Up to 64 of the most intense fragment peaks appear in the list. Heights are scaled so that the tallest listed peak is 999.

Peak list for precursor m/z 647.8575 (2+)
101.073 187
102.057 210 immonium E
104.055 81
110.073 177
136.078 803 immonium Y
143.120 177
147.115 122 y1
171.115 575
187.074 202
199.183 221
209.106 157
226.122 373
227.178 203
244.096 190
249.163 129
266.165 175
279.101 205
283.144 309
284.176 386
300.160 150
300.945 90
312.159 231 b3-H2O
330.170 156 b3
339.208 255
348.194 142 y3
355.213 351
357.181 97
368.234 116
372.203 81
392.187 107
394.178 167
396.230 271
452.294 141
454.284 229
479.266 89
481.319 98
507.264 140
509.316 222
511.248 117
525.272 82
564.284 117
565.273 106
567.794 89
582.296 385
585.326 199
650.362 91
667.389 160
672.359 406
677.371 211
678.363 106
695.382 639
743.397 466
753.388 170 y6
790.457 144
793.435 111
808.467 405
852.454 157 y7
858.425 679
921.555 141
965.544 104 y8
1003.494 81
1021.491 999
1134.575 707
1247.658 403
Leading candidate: DTILVYLENSK [0.90]
Modifications: none | Calculated mass: 1293.6816 Da | Share of listed intensity explained: 14% | Cleavages seen: 5 of 10 | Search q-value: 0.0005 | Organism: Carnobacterium divergens
Probable second peptide in the scan: LGEGPQIIIYDASMVAHK [z=3] - b2 171.115, y2 284.176, b3 300.160, y3 355.213, b4 357.181, y4 454.284, b6 582.296, y5 585.326, y6 672.359, b7 695.382, y7 743.397, b8 808.467, y8 858.425, b9 921.555, y9 1021.491, y10 1134.575, y11 1247.658

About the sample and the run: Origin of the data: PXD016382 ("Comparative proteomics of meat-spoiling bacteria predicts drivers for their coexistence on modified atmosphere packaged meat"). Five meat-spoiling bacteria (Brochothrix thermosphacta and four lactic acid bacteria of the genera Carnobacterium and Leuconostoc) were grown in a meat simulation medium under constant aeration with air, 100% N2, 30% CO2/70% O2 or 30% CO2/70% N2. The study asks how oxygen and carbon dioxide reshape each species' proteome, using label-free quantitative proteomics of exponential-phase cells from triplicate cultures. Experimental condition: material: bacterial cells; medium: meat simulation medium; time: exponential growth phase. Proteins were digested with trypsin. Precursors were fragmented using HCD; instrument: Q Exactive HF-X.